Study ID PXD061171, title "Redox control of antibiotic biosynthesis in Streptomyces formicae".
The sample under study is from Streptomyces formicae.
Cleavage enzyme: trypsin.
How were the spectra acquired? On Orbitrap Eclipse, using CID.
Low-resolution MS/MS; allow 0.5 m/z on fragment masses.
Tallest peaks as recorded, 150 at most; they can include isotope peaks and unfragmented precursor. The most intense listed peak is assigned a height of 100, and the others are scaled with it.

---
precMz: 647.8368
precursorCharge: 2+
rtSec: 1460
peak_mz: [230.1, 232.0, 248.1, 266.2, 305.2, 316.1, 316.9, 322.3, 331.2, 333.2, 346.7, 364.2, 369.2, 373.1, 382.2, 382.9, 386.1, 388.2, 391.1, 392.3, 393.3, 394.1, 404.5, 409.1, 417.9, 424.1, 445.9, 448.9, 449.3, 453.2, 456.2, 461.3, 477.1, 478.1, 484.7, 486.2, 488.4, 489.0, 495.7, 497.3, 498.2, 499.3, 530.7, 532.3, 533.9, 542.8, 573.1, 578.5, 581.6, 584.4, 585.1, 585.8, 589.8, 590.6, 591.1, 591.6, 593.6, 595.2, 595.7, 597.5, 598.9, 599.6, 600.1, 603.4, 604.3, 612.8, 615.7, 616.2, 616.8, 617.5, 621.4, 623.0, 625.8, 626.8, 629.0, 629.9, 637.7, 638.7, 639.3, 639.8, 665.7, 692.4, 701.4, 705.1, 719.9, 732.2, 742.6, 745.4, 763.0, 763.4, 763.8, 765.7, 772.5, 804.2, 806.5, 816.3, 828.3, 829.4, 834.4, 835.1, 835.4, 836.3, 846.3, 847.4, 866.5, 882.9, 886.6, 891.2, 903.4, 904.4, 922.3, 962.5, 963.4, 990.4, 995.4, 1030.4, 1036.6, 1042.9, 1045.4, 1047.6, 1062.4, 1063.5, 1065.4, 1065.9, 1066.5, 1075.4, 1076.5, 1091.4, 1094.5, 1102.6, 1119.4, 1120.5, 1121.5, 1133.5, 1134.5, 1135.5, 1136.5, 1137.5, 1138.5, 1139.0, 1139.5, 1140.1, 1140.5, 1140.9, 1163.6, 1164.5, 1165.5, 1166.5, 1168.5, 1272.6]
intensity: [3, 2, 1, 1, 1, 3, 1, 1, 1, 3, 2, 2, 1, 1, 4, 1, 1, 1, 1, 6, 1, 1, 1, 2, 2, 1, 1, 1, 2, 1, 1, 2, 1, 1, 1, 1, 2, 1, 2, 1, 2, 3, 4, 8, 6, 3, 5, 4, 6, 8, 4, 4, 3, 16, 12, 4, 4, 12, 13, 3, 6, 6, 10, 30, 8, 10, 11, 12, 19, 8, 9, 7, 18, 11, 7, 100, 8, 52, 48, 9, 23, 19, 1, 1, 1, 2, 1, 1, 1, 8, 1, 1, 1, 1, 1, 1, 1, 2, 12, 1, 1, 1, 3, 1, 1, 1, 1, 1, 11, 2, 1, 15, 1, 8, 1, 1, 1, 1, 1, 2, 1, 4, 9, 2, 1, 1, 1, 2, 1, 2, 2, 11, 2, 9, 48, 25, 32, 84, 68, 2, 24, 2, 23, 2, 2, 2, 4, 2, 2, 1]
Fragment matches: 316.1 is y3-NH3; 333.2 is y3; 392.3 is b1; 393.3 is b1 13C; 532.3 is y5; 603.4 is y6; 604.3 is y6 13C; 638.7 is parent-H2O^2; 692.4 is b4; 763.4 is b5; 829.4 is y8-NH3; 834.4 is b6; 846.3 is y8; 847.4 is y8 13C; 903.4 is y9; 904.4 is y9 13C; 962.5 is b7; 963.4 is b7 13C; 1063.5 is b8; 1120.5 is b9; 1121.5 is b9 13C
Candidate: (+304.21)-SGNEAAQTGR
Reliability: 99%
Runners-up: none
PTMs: a TMTpro tag on the N-terminus; Calculated monoisotopic mass: 1293.6598 Da; Precursor error: -0.6 ppm; Matched intensity: 19%; Bonds covered: 8 of 9; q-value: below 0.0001; Measured neutral mass: 1293.659 Da; Residues the ladder does not order: N3-E4